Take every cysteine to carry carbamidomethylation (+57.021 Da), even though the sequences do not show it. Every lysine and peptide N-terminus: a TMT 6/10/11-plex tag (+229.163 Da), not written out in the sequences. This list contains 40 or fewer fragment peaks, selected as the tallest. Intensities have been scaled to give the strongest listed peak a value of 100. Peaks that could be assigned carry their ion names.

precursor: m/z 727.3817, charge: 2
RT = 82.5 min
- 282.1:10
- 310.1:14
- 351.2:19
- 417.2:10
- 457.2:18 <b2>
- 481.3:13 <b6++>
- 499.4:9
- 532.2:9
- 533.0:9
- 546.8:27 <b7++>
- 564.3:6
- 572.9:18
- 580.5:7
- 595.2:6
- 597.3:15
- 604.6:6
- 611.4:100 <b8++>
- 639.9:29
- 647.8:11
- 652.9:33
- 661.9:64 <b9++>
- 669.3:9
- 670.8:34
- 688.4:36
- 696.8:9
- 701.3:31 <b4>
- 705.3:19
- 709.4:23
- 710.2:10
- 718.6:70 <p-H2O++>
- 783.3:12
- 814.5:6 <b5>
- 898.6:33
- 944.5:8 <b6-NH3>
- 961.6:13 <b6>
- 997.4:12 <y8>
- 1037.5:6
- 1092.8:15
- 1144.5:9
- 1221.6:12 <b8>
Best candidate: AREDIFMETL
Confidence: 0.99
PTMs: only the fixed ones
Chemical formula: C61[13C]4H105N14[15N]O20S
Calculated mass: 1452.7486 Da
Explained intensity: 47%
Cleavages seen: 7 of 9
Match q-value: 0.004
Source protein: Zinc-alpha-2-glycoprotein (AZGP1, P25311)
Residues: 92-101
Organism: Homo sapiens
Peptide ends: one end was not made by the enzyme
Stretches of unproven order: A1-R2, E3-D4

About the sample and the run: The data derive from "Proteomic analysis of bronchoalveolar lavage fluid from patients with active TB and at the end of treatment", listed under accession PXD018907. The sample derives from Homo sapiens. Exploratory study of the host proteome in bronchoalveolar lavage fluid supernatant from tuberculosis patients, comparing active pretreatment TB cases with clinically cured patients at the end of standard 6-month therapy (one of whom later relapsed). All ten patient samples were multiplexed in a single TMT 10-plex set and fractionated into 10 fractions before LC-MS. Recorded for this sample: material: bronchoalveolar lavage fluid supernatant; mixed groups: active TB pretreatment and end of treatment in one TMT set; extract: albumin and IgG depleted, C18 StageTip fractionated peptides; fraction: fraction 2. The digest was prepared with trypsin. Note that the data were acquired on Orbitrap Fusion Lumos with CID fragmentation. Fragments were measured at unit resolution, so match them within 0.5 m/z.